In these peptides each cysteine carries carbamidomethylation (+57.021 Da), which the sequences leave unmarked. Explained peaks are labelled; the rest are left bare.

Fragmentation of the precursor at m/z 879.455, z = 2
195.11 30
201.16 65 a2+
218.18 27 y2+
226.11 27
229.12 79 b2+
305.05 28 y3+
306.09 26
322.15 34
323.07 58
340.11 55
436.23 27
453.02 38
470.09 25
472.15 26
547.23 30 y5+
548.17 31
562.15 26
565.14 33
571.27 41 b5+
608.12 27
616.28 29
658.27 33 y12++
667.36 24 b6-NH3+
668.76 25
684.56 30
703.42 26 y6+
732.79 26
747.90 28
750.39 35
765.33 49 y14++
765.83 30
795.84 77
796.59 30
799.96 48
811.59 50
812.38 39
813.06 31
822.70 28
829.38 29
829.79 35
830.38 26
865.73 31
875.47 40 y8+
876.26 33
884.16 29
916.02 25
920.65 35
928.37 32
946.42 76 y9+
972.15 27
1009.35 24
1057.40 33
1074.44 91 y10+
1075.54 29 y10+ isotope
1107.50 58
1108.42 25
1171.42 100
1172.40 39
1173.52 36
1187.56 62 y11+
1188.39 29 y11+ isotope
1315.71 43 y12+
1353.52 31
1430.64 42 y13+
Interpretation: EVVDQIQAGDRIESAK
Certainty: high, 98%
Mods: none; Calculated monoisotopic mass: 1756.8955 Da; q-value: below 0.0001; Order taken from the database: E1-V2, G9-D10, I12-E13, A15-K16

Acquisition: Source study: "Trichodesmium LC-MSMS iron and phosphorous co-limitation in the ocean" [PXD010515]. Species sampled: Trichodesmium erythraeum IMS101. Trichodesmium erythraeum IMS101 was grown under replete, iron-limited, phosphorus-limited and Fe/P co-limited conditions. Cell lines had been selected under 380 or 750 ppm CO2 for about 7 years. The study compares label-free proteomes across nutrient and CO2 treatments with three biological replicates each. Experimental condition: strain: IMS101. Digestion protease: trypsin. These spectra were measured on Orbitrap Fusion. Expect fragment mass errors of up to 0.5 m/z.